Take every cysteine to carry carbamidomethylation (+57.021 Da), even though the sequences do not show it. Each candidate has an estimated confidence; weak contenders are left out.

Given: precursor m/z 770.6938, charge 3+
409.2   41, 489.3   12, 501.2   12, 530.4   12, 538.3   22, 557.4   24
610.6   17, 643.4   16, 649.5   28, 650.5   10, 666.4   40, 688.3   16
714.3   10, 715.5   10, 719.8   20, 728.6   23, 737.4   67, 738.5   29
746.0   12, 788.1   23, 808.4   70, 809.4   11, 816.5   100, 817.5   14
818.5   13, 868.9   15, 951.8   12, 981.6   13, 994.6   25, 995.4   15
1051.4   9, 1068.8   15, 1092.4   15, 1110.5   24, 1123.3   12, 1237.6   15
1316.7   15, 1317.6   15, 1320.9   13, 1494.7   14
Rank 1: (+27.99)-RATTVTGTPCQDWAAQEPHR
Confidence in the match: 0.75
Assigned peaks:
409.2   41 y3, 489.3   12 unassigned, 501.2   12 unassigned, 530.4   12 unassigned, 538.3   22 y4, 557.4   24 b5
610.6   17 y10-H2O²⁺, 643.4   16 unassigned, 649.5   28 unassigned, 650.5   10 unassigned, 666.4   40 y5, 688.3   16 unassigned
714.3   10 unassigned, 715.5   10 unassigned, 719.8   20 unassigned, 728.6   23 unassigned, 737.4   67 y6, 738.5   29 y6 isotope
746.0   12 unassigned, 788.1   23 unassigned, 808.4   70 y7, 809.4   11 y7 isotope, 816.5   100 b8, 817.5   14 b8 isotope
818.5   13 unassigned, 868.9   15 unassigned, 951.8   12 b17²⁺, 981.6   13 unassigned, 994.6   25 y8, 995.4   15 y8 isotope
1051.4   9 unassigned, 1068.8   15 b19²⁺, 1092.4   15 unassigned, 1110.5   24 unassigned, 1123.3   12 unassigned, 1237.6   15 y10
1316.7   15 b12, 1317.6   15 b12 isotope, 1320.9   13 unassigned, 1494.7   14 y12

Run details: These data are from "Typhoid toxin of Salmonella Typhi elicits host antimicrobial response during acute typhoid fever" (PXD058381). Sample origin: Homo sapiens. Recorded for this sample: material: blood plasma, immunodepleted of 14 abundant proteins. Protease: trypsin. MS/MS on LTQ Orbitrap Elite, fragmentation by CID. Fragments were measured at unit resolution, so match them within 0.5 m/z.